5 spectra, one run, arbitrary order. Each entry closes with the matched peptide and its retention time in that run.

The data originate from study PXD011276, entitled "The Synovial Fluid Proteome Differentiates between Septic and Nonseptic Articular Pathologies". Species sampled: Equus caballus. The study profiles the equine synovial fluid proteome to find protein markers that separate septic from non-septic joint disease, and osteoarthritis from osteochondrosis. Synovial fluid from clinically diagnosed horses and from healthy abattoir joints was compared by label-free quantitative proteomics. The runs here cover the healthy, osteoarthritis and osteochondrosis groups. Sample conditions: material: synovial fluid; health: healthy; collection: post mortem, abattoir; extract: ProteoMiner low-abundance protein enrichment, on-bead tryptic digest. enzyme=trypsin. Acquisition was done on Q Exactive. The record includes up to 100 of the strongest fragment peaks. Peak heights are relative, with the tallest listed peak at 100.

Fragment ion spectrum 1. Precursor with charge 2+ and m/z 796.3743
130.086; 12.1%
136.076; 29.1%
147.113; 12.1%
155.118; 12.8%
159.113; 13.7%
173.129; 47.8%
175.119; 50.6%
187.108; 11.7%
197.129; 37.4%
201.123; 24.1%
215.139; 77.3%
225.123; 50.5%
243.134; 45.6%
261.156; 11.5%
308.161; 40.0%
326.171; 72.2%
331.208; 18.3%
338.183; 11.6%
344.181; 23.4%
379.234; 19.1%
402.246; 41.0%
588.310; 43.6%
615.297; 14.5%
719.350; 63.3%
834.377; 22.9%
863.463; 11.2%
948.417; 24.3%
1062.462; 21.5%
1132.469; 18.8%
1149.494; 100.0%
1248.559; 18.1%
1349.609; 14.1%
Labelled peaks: y1 +R at 175.119, y3 +GV at 331.208, y4 +A at 402.246, y6 +GE at 588.310, y7 +M at 719.350, y8 +D at 834.377, y9 +N at 948.417, y10 +N at 1062.462, y11 +S at 1149.494, y12 +V at 1248.559, y13 +T at 1349.609, b2 +EL at 243.134, b3 +T at 344.181, y11-NH3 at 1132.469, b2-H2O at 225.123, b3-H2O at 326.171, a2 at 215.139, internal-VS-CO at 159.113, internal-TV-CO at 173.129, internal-VS at 187.108, internal-TV at 201.123
Suggested sequence: ELTVSNNDMGEAGVR
Probability correct: 99%
Other possibilities: none
RT: 32.9 min

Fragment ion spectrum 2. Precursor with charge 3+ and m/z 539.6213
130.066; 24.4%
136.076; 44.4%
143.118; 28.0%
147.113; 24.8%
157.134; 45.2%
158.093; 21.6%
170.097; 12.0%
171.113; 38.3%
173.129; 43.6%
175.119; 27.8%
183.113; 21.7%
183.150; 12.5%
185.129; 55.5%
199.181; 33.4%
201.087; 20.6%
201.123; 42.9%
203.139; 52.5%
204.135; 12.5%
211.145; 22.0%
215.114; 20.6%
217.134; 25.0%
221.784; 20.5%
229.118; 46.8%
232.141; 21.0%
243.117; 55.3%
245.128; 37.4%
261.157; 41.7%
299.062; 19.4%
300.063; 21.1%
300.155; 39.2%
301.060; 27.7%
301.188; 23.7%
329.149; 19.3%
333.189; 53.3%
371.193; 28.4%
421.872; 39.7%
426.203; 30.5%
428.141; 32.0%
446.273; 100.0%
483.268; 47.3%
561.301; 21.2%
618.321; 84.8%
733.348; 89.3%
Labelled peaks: y1 +R at 175.119, y2 +G at 232.141, y3 +T at 333.189, y4 +L at 446.273, y5 +D at 561.301, y6 +G at 618.321, y7 +D at 733.348, b2 +LA at 185.129, y1-NH3 at 158.093, y2-NH3 at 215.114, a2 at 157.134, internal-AVE at 300.155, internal-AVEA at 371.193
Suggested sequence: LAVEALSSLDGDLTGR
Probability correct: 99%
Other possibilities: none
RT: 54.9 min

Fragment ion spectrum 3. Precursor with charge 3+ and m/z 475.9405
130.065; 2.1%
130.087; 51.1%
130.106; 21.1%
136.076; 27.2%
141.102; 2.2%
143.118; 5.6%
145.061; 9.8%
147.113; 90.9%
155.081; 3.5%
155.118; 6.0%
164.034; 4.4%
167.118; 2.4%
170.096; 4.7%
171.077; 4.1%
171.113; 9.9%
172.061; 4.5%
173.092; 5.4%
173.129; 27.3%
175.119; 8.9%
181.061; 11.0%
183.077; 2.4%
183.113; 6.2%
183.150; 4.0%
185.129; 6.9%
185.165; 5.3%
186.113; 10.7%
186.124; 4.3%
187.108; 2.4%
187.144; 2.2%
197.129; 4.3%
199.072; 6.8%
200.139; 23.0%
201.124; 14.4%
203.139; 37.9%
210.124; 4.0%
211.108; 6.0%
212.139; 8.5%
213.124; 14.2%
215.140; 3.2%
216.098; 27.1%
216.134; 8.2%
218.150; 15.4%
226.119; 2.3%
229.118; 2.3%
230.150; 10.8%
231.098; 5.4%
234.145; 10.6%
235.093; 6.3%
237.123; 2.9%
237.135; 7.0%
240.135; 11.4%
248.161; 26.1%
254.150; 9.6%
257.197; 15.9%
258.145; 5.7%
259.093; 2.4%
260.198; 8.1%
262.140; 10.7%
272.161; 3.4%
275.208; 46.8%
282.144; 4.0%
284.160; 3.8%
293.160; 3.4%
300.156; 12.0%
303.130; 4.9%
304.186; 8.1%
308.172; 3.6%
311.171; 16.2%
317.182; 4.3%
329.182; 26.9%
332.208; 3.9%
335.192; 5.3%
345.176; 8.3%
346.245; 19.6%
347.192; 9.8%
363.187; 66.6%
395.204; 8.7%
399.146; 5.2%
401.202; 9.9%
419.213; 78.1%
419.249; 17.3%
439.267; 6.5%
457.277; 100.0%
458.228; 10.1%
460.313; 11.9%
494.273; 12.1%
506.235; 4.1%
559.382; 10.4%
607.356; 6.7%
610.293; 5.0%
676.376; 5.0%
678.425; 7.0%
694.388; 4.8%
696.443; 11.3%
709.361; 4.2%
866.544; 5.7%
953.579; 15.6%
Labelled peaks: y1 +K at 147.113, y2 +I at 260.198, y4 +LS at 460.313, y5 +V at 559.382, y6 +H at 696.443, y8 +GI at 866.544, y9 +S at 953.579, b2 +GS at 145.061, b3 +I at 258.145, b4 +S at 345.176, y1-NH3 at 130.087, y6-H2O at 678.425, b3-H2O at 240.135, a3 at 230.150, a4 at 317.182, internal-SQS at 303.130, internal-GIH at 308.172, internal-ISQ-H2O at 311.171, internal-ISQ at 329.182, internal-SGIH at 395.204
Suggested sequence: GSISQSGIHVLSIK
Probability correct: 99%
Other possibilities: none
RT: 34.8 min

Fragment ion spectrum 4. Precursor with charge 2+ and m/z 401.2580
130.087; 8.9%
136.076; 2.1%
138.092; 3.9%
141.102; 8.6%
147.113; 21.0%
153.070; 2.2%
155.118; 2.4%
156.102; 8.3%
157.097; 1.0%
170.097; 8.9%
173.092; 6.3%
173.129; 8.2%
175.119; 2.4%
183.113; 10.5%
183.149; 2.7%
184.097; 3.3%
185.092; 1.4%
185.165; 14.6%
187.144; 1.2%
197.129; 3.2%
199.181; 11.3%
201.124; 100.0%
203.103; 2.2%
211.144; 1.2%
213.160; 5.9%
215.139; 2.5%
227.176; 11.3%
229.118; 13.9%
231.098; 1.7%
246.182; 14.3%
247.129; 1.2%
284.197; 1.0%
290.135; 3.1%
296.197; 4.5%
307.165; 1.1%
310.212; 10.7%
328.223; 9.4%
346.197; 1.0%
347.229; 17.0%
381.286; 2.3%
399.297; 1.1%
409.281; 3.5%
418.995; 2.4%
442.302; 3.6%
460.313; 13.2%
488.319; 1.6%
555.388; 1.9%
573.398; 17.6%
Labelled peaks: y1 +K at 147.113, y2 +V at 246.182, y3 +T at 347.229, y4 +L at 460.313, y5 +L at 573.398, b2 +DL at 229.118, y1-NH3 at 130.087, y4-H2O at 442.302, y5-H2O at 555.388, a2 at 201.124, internal-LT-CO at 187.144, internal-LT-H2O at 197.129, internal-LL-CO at 199.181, internal-LT at 215.139, internal-LL at 227.176, internal-LLT-H2O at 310.212, internal-LLT at 328.223
Suggested sequence: DLLLTVK
Probability correct: 98%
Other possibilities: none
RT: 42.8 min

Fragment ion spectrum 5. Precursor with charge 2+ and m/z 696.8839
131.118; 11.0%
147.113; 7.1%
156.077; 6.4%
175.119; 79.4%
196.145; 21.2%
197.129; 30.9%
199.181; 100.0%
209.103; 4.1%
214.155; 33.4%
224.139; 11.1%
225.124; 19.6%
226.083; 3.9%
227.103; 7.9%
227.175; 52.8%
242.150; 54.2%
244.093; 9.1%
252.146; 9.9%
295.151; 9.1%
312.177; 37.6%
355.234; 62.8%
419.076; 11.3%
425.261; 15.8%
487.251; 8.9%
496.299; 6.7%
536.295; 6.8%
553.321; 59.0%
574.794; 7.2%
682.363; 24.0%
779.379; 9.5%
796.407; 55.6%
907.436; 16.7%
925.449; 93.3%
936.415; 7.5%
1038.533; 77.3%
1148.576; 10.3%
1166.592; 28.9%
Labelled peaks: y1 +R at 175.119, y2 +H at 312.177, y3 +I at 425.261, y4 +A at 496.299, y5 +G at 553.321, y6 +E at 682.363, y7 +N at 796.407, y8 +E at 925.449, y9 +I at 1038.533, y10 +Q at 1166.592, b2 +IL at 227.175, b3 +Q at 355.234, y2-NH3 at 295.151, y5-NH3 at 536.295, y7-NH3 at 779.379, y8-H2O at 907.436, y10-H2O at 1148.576, y10-H2O^2 at 574.794, a2 at 199.181, internal-LQ-CO at 214.155, internal-EN-H2O at 226.083, internal-LQ at 242.150, internal-EN at 244.093
Suggested sequence: ILQIENEGAIHR
Probability correct: 99%
Other possibilities: none
RT: 30.2 min